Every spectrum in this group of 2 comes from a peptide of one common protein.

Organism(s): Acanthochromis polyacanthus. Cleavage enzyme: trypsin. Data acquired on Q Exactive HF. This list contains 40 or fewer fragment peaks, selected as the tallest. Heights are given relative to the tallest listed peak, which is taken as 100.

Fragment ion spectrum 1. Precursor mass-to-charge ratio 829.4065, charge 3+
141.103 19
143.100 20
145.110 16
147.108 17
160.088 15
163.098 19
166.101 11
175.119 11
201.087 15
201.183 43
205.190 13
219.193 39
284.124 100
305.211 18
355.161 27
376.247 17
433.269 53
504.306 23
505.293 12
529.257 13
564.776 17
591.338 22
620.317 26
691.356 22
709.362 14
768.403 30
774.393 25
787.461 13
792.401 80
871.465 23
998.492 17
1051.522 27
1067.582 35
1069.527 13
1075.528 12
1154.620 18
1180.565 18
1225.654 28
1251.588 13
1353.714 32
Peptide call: [iTRAQ8plex]-AEDATPADAAAEATESK[iTRAQ8plex]DD
Estimated probability: 0.99
Identified fragments: 284.124 internal PAD; 305.211 whole tag; 355.161 internal PADA; 376.247 b1; 505.293 b2; 620.317 b3; 691.356 b4; 768.403 y4; 774.393 b5-H2O; 792.401 b5; 998.492 y6; 1051.522 y7-H2O; 1069.527 y7; 1075.528 b8; 1180.565 y8-H2O; 1251.588 y9-H2O

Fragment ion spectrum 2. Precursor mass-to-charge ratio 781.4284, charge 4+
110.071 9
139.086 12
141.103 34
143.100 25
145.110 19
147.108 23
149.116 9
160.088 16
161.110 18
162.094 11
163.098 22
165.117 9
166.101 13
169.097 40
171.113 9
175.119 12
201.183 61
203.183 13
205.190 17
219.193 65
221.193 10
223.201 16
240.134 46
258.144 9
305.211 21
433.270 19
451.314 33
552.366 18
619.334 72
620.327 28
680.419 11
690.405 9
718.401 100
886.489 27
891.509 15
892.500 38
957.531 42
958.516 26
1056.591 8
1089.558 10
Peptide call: [iTRAQ8plex]-QADVPAAVSPTAEK[iTRAQ8plex]EEPNQTK[iTRAQ8plex]
Estimated probability: 0.99
Identified fragments: 240.134 internal PAA; 258.144 internal AVS; 305.211 whole tag; 433.270 b1; 451.314 y1; 552.366 y2; 619.334 b3; 680.419 y3; 690.405 a4; 718.401 b4; 886.489 b6; 891.509 y5; 957.531 b7; 1056.591 b8

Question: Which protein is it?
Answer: Neuromodulin (A0A3Q1GSC1).

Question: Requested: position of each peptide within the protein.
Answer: QADVPAAVSPTAEKEEPNQTK (204-224), AEDATPADAAAEATESKDD (232-250).

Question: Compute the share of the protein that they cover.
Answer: That is 40 of 250 residues, so 16%.